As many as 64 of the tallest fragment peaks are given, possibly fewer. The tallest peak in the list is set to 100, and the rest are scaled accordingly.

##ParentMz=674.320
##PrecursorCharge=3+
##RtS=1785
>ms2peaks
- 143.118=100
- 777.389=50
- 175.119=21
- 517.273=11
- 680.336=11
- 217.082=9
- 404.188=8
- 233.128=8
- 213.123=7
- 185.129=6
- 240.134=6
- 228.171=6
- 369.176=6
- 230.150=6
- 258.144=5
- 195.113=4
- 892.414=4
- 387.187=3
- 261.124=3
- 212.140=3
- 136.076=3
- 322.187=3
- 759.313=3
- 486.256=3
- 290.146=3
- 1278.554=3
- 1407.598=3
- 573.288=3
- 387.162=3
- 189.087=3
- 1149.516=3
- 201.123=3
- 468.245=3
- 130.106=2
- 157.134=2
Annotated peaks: 175.119 y1 +R, 290.146 y2 +D, 404.188 y3 +N, 517.273 y4 +L, 680.336 y5 +Y, 777.389 y6 +P, 892.414 y7 +D, 1149.516 y9 +QE, 1278.554 y10 +E, 1407.598 y11 +E, 258.144 b2 +(cam)-IS, 387.187 b3 +E, 486.256 b4 +V, 387.162 y3-NH3, 240.134 b2-H2O, 369.176 b3-H2O, 468.245 b4-H2O, 143.118 a1, 230.150 a2, 189.087 int(SE-CO), 217.082 int(SE), 228.171 int(VK), 233.128 int(PY-CO), 261.124 int(PY), 136.076 imm(Y)
Shortlist:
  (cam)-ISEVKEEQEDPYLNDR: 75%

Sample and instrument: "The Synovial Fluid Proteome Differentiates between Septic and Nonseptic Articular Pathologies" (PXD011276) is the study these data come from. Source organism: Equus caballus. Sample details: material: synovial fluid; health: healthy; collection: post mortem, abattoir; extract: ProteoMiner low-abundance protein enrichment, on-bead tryptic digest. Digestion of the proteins employed trypsin. The mass spectrometer was Q Exactive.